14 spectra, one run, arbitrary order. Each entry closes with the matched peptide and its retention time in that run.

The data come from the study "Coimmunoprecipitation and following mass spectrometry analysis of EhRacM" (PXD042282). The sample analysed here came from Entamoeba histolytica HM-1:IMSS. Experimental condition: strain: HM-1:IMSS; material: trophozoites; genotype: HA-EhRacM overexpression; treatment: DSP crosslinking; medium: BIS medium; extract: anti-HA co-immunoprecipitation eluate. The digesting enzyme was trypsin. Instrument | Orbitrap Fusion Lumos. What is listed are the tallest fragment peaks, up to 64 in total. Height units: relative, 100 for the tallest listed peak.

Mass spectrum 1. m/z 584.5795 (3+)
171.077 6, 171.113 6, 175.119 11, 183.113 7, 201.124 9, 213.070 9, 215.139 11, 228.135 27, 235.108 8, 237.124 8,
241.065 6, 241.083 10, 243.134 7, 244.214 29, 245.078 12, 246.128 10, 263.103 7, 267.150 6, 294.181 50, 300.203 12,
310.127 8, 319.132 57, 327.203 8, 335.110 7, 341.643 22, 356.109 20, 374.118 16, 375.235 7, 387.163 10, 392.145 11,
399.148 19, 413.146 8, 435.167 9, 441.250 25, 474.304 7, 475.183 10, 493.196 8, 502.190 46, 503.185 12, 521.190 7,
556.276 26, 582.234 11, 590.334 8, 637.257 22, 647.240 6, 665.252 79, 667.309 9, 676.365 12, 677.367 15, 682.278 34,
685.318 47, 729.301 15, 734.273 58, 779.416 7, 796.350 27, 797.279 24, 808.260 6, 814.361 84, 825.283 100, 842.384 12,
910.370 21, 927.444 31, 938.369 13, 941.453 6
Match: DDRDYC(cam)IEEDFFK - 99%
Fragment ions: b6+ at 825.283 | y6+ at 814.361 | b5+ at 665.252 | y2+ at 294.181 | y5+ at 685.318 | b4+ at 502.190 | y7+ at 927.444 | y6-H2O+ at 796.350 | y4+ at 556.276 | y3+ at 441.250 | a5+ at 637.257 | a7+ at 910.370 | EED-H2O internal at 356.109 | EED internal at 374.118 | b7+ at 938.369 | ED internal at 245.078 | IE-CO internal at 215.139 | EDF internal at 392.145 | b3+ at 387.163 | y5-H2O+ at 667.309 | DF-CO internal at 235.108 | b6++ at 413.146 | IE internal at 243.134 | DF internal at 263.103 | EEDF internal at 521.190 | b5-H2O+ at 647.240 | b6-NH3+ at 808.260
Eluted at 69.5 min

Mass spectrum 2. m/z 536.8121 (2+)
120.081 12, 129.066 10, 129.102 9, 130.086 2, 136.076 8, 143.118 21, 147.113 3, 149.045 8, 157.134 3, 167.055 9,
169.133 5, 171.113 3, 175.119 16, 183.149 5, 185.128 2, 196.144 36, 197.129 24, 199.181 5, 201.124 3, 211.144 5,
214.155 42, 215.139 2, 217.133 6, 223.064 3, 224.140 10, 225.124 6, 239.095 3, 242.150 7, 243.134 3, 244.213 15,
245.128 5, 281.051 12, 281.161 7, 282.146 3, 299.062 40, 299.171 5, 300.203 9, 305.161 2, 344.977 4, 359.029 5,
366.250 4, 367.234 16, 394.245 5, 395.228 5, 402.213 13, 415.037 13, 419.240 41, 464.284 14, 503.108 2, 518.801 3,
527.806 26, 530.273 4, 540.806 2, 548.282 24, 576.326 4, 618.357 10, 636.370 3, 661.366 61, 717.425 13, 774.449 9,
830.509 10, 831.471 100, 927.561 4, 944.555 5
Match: QIGIIEPFR - 99%
Fragment ions: y7+ at 831.471 | y5+ at 661.366 | a2+ at 214.155 | y3+ at 419.240 | parent-H2O++ at 527.806 | y4+ at 548.282 | IG-CO internal at 143.118 | y1+ at 175.119 | y3-NH3+ at 402.213 | immonium F at 120.081 | b2-H2O+ at 224.140 | y6+ at 774.449 | b3-H2O+ at 281.161 | b2+ at 242.150 | b2-NH3+ at 225.124 | PF-CO internal at 217.133 | y8+ at 944.555 | b4-NH3+ at 395.228 | b4-H2O+ at 394.245 | PF internal at 245.128 | b3+ at 299.171 | y4-H2O+ at 530.273 | b6-H2O+ at 636.370 | IG internal at 171.113 | IE internal at 243.134 | b3-NH3+ at 282.146 | IE-CO internal at 215.139 | y2-NH3+ at 305.161
Eluted at 66.9 min

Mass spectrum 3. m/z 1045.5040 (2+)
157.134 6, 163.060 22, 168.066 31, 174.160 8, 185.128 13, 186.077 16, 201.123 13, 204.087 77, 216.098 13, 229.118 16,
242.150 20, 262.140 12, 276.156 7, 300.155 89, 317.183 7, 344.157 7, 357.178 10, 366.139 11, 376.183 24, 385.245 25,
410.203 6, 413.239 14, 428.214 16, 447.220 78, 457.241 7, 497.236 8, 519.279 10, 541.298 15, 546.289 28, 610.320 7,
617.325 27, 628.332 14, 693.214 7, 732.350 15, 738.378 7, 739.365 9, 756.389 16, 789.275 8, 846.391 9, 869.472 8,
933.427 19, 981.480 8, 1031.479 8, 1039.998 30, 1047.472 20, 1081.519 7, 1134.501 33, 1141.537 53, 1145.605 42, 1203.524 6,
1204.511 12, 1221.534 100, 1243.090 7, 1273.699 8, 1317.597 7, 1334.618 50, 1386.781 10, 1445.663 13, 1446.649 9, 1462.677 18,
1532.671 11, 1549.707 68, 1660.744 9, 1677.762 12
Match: IADLQSQLSSNSNDAVANDK - 99%
Fragment ions: y12+ at 1221.534 | b3+ at 300.155 | y4+ at 447.220 | y15+ at 1549.707 | y13+ at 1334.618 | y11+ at 1134.501 | y5+ at 546.289 | y6+ at 617.325 | a4+ at 385.245 | y3+ at 376.183 | LQ internal at 242.150 | y10+ at 1047.472 | y9+ at 933.427 | y14+ at 1462.677 | b7+ at 756.389 | ADLQ internal at 428.214 | DL internal at 229.118 | b5+ at 541.298 | y7+ at 732.350 | b4+ at 413.239 | b6+ at 628.332 | QS internal at 216.098 | LS internal at 201.123 | y14-NH3+ at 1445.663 | b2+ at 185.128 | y2+ at 262.140 | y12-NH3+ at 1204.511 | y16+ at 1677.762 | y15-NH3+ at 1532.671 | DLQ internal at 357.178 | y16-NH3+ at 1660.744 | y8+ at 846.391 | b7-NH3+ at 739.365 | b8+ at 869.472 | b6-H2O+ at 610.320 | b7-H2O+ at 738.378 | QSQ internal at 344.157 | y13-NH3+ at 1317.597 | LQSQ internal at 457.241 | y12-H2O+ at 1203.524 | a2+ at 157.134
Eluted at 51.3 min

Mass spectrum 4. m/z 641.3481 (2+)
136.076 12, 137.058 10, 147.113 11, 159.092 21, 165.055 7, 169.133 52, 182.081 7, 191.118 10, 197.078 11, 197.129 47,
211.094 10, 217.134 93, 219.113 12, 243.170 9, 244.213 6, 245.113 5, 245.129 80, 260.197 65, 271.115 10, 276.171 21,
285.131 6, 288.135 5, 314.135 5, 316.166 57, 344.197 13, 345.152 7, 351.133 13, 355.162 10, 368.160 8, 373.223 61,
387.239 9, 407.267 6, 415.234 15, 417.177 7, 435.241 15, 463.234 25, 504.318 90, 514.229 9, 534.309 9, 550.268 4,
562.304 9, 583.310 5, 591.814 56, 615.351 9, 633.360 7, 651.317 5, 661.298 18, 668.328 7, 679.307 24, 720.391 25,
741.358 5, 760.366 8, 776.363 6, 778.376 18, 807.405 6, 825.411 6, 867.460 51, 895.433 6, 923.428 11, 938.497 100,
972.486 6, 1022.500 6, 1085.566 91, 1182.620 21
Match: VPFAFSEPFKL - 99%
Fragment ions: y8+ at 938.497 | PF-CO internal at 217.134 | y9+ at 1085.566 | y4+ at 504.318 | PF internal at 245.129 | y2+ at 260.197 | PFK internal at 373.223 | PFA internal at 316.166 | y10++ at 591.814 | a2+ at 169.133 | y7+ at 867.460 | b2+ at 197.129 | y6+ at 720.391 | PFAF internal at 463.234 | PFAFSE internal at 679.307 | FK internal at 276.171 | y10+ at 1182.620 | b7+ at 778.376 | b4+ at 415.234 | b3+ at 344.197 | FA internal at 219.113 | FA-CO internal at 191.118 | a4+ at 387.239 | b5+ at 562.304 | y5-H2O+ at 615.351 | a5+ at 534.309 | y2-NH3+ at 243.170 | b7-H2O+ at 760.366 | y5+ at 633.360 | b9+ at 1022.500 | y3+ at 407.267 | SEP internal at 314.135 | PFAFS internal at 550.268
Eluted at 83.6 min

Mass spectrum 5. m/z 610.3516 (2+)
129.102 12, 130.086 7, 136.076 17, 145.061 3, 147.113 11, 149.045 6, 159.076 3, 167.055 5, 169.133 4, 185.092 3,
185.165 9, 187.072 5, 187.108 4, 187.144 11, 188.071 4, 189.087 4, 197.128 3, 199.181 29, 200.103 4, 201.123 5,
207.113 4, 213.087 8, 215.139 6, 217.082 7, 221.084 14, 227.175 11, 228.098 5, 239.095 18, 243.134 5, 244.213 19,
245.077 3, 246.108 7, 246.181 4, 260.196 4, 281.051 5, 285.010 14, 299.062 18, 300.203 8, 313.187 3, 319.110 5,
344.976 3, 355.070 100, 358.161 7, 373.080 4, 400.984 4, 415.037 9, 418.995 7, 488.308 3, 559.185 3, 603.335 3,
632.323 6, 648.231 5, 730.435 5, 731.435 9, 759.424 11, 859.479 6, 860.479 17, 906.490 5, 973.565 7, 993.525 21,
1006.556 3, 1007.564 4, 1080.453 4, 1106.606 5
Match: ILSFGVDELVK - 99%
Fragment ions: a2+ at 199.181 | y9+ at 993.525 | y1-H2O+ at 129.102 | y7+ at 759.424 | y1+ at 147.113 | b2+ at 227.175 | y1-NH3+ at 130.086 | y10+ at 1106.606 | y8+ at 906.490 | y2+ at 246.181 | y4+ at 488.308 | y5+ at 603.335
Eluted at 73.6 min

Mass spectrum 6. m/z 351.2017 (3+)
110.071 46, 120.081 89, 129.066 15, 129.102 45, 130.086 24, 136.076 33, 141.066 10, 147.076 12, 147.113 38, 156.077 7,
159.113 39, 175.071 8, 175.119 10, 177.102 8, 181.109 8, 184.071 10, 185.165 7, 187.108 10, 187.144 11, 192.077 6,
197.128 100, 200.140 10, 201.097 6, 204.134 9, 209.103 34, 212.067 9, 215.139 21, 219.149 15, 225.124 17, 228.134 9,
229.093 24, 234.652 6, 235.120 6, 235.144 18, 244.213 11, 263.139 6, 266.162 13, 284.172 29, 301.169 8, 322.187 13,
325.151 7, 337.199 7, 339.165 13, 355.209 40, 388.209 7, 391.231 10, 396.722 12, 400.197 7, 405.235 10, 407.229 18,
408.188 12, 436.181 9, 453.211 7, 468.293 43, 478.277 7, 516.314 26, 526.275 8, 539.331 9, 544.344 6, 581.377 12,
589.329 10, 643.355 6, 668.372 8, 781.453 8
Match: ELNNLLAHK - 99%
Fragment ions: immonium H at 110.071 | y1-H2O+ at 129.102 | y4+ at 468.293 | y3+ at 355.209 | y1+ at 147.113 | y2+ at 284.172 | y1-NH3+ at 130.086 | a2+ at 215.139 | b2-H2O+ at 225.124 | b3-H2O+ at 339.165 | LAH internal at 322.187 | y2-H2O+ at 266.162 | y5+ at 581.377 | y7-NH3++ at 396.722 | y7++ at 405.235 | y3-H2O+ at 337.199 | b4-H2O+ at 453.211 | y4++ at 234.652
Eluted at 42.3 min

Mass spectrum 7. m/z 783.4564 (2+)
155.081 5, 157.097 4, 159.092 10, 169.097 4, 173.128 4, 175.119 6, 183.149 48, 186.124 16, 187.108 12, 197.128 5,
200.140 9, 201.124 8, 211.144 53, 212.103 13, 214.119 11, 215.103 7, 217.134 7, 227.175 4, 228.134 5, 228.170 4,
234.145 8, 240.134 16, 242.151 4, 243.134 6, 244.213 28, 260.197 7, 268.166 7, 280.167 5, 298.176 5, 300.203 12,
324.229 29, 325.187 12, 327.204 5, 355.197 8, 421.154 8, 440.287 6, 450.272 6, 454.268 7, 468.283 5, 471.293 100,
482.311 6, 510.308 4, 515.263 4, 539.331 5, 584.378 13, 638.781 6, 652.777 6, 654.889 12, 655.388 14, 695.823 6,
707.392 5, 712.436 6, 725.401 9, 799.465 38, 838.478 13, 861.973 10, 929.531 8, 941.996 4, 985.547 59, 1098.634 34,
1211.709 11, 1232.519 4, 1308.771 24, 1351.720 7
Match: GSIPLLWSQIPNIK - 99%
Fragment ions: y4+ at 471.293 | y8+ at 985.547 | IP internal at 211.144 | IP-CO internal at 183.149 | y7+ at 799.465 | y9+ at 1098.634 | IPL internal at 324.229 | y11+ at 1308.771 | b3-H2O+ at 240.134 | y11++ M+1 at 655.388 | PN internal at 212.103 | y5+ at 584.378 | IPN internal at 325.187 | y11++ at 654.889 | y10+ at 1211.709 | immonium W at 159.092 | PLLWSQ internal at 725.401 | NI-CO internal at 200.140 | SI internal at 201.124 | b4+ at 355.197 | y2+ at 260.197 | y4-NH3+ at 454.268 | a5+ at 440.287 | y6+ at 712.436 | b5-H2O+ at 450.272 | NI internal at 228.134 | SIP-H2O internal at 280.167 | b5+ at 468.283 | a4+ at 327.204 | SIP internal at 298.176 | PLLW internal at 510.308 | QI internal at 242.151 | SI-CO internal at 173.128 | LWSQ internal at 515.263 | LL internal at 227.175
Eluted at 83.3 min

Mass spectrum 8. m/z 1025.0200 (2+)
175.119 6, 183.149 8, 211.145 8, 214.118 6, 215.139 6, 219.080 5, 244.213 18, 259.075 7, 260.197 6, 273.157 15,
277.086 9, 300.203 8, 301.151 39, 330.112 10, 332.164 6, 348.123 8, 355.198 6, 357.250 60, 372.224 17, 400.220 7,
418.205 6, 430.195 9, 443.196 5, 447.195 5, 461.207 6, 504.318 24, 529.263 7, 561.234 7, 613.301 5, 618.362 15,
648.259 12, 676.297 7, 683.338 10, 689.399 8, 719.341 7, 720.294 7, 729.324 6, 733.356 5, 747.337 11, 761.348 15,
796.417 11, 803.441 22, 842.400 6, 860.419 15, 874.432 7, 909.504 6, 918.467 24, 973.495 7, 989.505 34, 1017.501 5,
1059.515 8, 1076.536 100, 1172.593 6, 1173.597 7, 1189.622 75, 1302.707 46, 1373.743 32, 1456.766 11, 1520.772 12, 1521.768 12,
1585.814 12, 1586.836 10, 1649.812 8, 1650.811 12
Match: VSGGVEM(ox)ALLSADNANFPLK - 99%
Fragment ions: y10+ at 1076.536 | y11+ at 1189.622 | y3+ at 357.250 | y12+ at 1302.707 | b4+ at 301.151 | y9+ at 989.505 | y13+ at 1373.743 | y4+ at 504.318 | y8+ at 918.467 | y7+ at 803.441 | a5+ at 372.224 | y5+ at 618.362 | a4+ at 273.157 | b9+ at 860.419 | y15-CH4SO+ at 1585.814 | y14+ M+1 at 1521.768 | y15+ M+1 at 1650.811 | y14+ at 1520.772 | b8+ at 747.337 | b9-CH4SO+ at 796.417 | EM(ox)A-H2O internal at 330.112 | b8-CH4SO+ at 683.338 | EM(ox) internal at 277.086 | y15+ at 1649.812 | y10-NH3+ at 1059.515 | PL-CO internal at 183.149 | y6+ at 689.399 | EM(ox)A internal at 348.123 | PL internal at 211.145 | b5+ at 400.220 | b7+ at 676.297 | a8+ at 719.341 | y11-NH3+ M+1 at 1173.597 | EM(ox)-H2O internal at 259.075 | b10+ at 973.495 | b6+ at 529.263 | b9-H2O+ at 842.400 | GGV internal at 214.118 | y11-NH3+ at 1172.593 | b10-CH4SO+ at 909.504 | b8-H2O+ at 729.324 | y2+ at 260.197 | EM(ox)AL internal at 461.207 | M(ox)AL internal at 332.164 | M(ox)A internal at 219.080
Eluted at 74.5 min

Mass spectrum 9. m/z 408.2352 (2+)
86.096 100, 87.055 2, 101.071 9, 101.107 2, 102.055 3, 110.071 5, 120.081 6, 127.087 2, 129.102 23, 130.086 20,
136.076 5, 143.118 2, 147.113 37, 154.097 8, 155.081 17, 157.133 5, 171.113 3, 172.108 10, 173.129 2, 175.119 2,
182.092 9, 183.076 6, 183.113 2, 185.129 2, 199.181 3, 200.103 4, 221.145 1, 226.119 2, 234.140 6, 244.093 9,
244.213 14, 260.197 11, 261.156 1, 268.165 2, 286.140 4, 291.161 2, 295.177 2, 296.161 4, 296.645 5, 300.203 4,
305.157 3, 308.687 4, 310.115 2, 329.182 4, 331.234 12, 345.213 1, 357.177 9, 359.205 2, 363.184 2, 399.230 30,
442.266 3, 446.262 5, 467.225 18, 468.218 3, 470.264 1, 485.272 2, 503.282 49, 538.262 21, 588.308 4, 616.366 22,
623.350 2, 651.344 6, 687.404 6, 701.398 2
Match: QALGDALK - 99%
Fragment ions: immonium L/I at 86.096 | y5+ at 503.282 | y1+ at 147.113 | parent-H2O++ at 399.230 | y1-H2O+ at 129.102 | y6+ at 616.366 | b6-H2O+ at 538.262 | y1-NH3+ at 130.086 | b5-H2O+ at 467.225 | y3+ at 331.234 | y2+ at 260.197 | a2+ at 172.108 | b2-H2O+ at 182.092 | GDA internal at 244.093 | a1+ at 101.071 | ALGD internal at 357.177 | y7+ at 687.404 | b2-NH3+ at 183.076 | b7-H2O+ at 651.344 | AL-CO internal at 157.133 | y4+ at 446.262 | y6++ at 308.687 | LGD internal at 286.140 | b3-NH3+ at 296.161 | b2+ at 200.103 | LG internal at 171.113 | b3-H2O+ at 295.177 | immonium K at 101.107 | AL internal at 185.129 | LG-CO internal at 143.118 | y5-H2O+ at 485.272
Eluted at 37.2 min

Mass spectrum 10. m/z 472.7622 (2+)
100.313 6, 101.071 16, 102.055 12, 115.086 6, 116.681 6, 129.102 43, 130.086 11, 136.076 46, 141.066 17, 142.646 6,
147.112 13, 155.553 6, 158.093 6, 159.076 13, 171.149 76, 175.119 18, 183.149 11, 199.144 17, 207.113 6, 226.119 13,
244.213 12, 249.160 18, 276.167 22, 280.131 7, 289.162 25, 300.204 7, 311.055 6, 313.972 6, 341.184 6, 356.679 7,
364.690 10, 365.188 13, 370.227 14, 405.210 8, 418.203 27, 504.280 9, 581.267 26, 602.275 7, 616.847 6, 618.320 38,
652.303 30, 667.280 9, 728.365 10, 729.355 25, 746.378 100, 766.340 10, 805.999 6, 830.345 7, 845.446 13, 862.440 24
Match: VVQNVETR - 99%
Fragment ions: y6+ at 746.378 | a2+ at 171.149 | y5+ at 618.320 | y6-NH3+ at 729.355 | y2+ at 276.167 | y1+ at 175.119 | b2+ at 199.144 | immonium Q at 101.071 | y7+ at 845.446 | immonium E at 102.055 | y6-H2O+ at 728.365 | y6-H2O++ at 364.690 | y4+ at 504.280 | y3+ at 405.210 | y1-NH3+ at 158.093
Probable co-eluting peptide: GENKKPIAYEGGR/3 at m/z 473.58, with y3+ at 289.162 | y4+ at 418.203 | y5+ at 581.267 | y6+ at 652.303 | y8+ at 862.440
Eluted at 21.7 min

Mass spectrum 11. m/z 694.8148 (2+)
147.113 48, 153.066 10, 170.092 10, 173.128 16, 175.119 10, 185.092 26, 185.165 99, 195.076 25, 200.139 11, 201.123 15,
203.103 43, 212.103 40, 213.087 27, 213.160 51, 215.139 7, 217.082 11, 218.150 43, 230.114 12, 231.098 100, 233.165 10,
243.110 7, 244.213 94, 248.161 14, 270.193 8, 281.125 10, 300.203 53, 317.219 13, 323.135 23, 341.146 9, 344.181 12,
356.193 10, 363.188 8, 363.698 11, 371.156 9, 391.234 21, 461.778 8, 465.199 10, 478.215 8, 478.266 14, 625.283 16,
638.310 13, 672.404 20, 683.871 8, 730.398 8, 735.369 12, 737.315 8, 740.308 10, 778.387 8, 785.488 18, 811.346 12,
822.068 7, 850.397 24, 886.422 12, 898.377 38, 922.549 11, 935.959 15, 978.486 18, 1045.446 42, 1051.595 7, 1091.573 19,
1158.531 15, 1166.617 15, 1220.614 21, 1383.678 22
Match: TEIFSADFDDTK - 99%
Fragment ions: b2+ at 231.098 | y1+ at 147.113 | a2+ at 203.103 | y9+ at 1045.446 | y8+ at 898.377 | b2-H2O+ at 213.087 | y5+ at 625.283 | y10+ at 1158.531 | y2+ at 248.161 | b3+ at 344.181 | y7+ at 811.346 | y6+ at 740.308 | y4+ at 478.215 | y3+ at 363.188
Eluted at 61.5 min

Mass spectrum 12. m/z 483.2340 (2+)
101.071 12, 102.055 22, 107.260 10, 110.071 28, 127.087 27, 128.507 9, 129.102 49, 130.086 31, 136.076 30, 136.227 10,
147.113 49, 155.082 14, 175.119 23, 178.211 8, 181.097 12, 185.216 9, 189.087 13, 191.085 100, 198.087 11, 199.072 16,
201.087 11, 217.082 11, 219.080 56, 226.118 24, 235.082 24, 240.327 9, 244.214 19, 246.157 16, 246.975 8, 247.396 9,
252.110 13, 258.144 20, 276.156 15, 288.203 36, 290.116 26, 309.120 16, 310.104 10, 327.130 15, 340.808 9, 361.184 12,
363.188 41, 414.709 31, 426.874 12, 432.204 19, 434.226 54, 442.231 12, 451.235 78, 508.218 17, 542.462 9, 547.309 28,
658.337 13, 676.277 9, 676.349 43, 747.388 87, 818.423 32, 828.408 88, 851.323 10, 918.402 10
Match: M(ox)AAEIASEK - 99%
Fragment ions: a2+ at 191.085 | y7+ at 747.388 | parent-CH4SO++ at 451.235 | b2+ at 219.080 | y4+ at 434.226 | y1-H2O+ at 129.102 | y1+ at 147.113 | y6+ at 676.349 | y3+ at 363.188 | y8+ at 818.423 | y1-NH3+ at 130.086 | y5+ at 547.309 | b3+ at 290.116 | b3-CH4SO+ at 226.118 | immonium E at 102.055 | y2-H2O+ at 258.144 | SE-H2O internal at 199.072 | y2+ at 276.156 | b2-CH4SO+ at 155.082 | y6-H2O+ at 658.337 | SE-CO internal at 189.087 | AE internal at 201.087 | SE internal at 217.082
Eluted at 21.7 min

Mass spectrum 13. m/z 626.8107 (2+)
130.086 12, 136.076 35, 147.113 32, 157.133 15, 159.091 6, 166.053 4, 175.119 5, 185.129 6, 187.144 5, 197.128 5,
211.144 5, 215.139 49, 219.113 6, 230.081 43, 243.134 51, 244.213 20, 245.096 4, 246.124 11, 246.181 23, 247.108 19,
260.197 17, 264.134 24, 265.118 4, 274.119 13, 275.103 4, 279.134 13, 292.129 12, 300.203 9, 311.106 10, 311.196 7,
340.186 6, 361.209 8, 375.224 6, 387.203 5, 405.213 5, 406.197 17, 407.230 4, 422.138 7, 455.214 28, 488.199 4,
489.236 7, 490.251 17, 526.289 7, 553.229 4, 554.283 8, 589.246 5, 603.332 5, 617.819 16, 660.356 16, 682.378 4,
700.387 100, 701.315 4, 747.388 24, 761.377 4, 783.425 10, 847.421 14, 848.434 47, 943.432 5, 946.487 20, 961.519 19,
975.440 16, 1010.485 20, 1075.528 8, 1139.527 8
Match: IEYM(ox)PLEDVK - 99%
Fragment ions: y6+ at 700.387 | b2+ at 243.134 | a2+ at 215.139 | immonium Y at 136.076 | y1+ at 147.113 | PLED internal at 455.214 | y2+ at 246.181 | y8-CH4SO+ at 946.487 | y8+ at 1010.485 | b3+ at 406.197 | y4+ at 490.251 | y7+ at 847.421 | y1-NH3+ at 130.086 | y7-CH4SO+ at 783.425 | YM(ox) internal at 311.106 | PLEDV internal at 554.283 | y9-CH4SO+ at 1075.528 | y9+ at 1139.527 | y3+ at 361.209 | b4-CH4SO+ at 489.236 | PLE internal at 340.186 | PL internal at 211.144 | y5+ at 603.332 | M(ox)P internal at 245.096 | y6-H2O+ at 682.378 | b4+ at 553.229
Eluted at 54.3 min

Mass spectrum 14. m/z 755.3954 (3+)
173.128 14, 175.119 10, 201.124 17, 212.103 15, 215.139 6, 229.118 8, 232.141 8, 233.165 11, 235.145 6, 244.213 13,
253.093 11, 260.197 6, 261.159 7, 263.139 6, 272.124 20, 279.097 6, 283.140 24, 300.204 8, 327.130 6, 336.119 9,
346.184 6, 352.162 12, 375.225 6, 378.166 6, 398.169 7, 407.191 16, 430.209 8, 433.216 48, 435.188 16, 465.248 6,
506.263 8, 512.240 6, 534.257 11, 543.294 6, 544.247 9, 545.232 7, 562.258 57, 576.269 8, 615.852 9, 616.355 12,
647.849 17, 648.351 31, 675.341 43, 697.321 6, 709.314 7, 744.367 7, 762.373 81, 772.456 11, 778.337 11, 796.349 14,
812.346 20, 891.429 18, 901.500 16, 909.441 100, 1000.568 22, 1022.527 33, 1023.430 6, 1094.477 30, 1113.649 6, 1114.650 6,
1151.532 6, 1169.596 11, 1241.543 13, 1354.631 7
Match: DHVLEDSLNQLVEANIVDLK - 99%
Fragment ions: y9+ at 1000.568 | b8-H2O+ at 891.429 | y8+ at 901.500 | b7+ at 796.349 | b3+ at 352.162 | y7+ at 772.456 | b7-H2O+ at 778.337 | b2+ at 253.093 | b10++ at 576.269 | b6+ at 709.314 | y3+ at 375.225 | b4+ at 465.248 | b10+ at 1151.532 | b9++ at 512.240 | y10+ M+1 at 1114.650 | y10+ at 1113.649 | y2+ at 260.197
Eluted at 85.5 min